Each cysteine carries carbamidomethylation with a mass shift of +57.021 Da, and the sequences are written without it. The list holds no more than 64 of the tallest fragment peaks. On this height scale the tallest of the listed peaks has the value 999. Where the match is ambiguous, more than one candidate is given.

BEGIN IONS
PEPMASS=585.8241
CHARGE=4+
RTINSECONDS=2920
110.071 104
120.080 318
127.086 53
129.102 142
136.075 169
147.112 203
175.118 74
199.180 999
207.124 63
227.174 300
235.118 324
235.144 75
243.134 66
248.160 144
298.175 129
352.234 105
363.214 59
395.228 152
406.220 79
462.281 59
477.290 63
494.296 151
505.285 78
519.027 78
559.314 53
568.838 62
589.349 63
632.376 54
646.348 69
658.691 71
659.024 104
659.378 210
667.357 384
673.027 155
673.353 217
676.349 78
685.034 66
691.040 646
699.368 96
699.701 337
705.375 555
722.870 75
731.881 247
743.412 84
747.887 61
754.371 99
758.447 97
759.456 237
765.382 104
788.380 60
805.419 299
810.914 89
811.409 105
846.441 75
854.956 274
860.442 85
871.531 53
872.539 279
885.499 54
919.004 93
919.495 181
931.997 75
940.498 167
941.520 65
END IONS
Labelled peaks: y1 (147.112) | y2 (248.160) | y3 (395.228) | y4 (494.296) | y12(2+) (667.357) | y13(2+) (731.881) | y14(2+) (805.419) | y15(2+) (854.956) | y16(2+) (940.498) | y17(3+) (673.027) | y18(3+) (705.375) | b2 (227.174) | b5 (632.376) | y1-H2O (129.102) | y13-H2O(2+) (722.870) | y15-NH3(2+) (846.441) | y16-NH3(2+) (931.997) | a2 (199.180) | int. PH-CO (207.124) | int. PH (235.118) | int. PHK[Carbamyl] (406.220) | int. PHK[Carbamyl]V (505.285) | immonium H (110.071) | immonium F (120.080)
Potential peptides: {"LLPHK[Carbamyl]VFEGNRPTNSIVFTK": "85%", "none of these": "15%"}
Formula: C107H170N30O29 | Calculated monoisotopic mass: 2339.2750 Da | Error: -3.3 ppm | Share of listed intensity explained: 53% | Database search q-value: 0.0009 | From protein: Glucose-6-phosphate isomerase (GPI, P06744) | Location: 462-481 | Species: Homo sapiens

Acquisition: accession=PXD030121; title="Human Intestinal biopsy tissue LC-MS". Taxon: Homo sapiens. The sample: material: colon biopsy tissue; clinical group: severe ulcerative colitis; treatment: none (no infliximab history). The proteins had been digested by trypsin. Which instrument and fragmentation? Orbitrap Exploris 480 and HCD.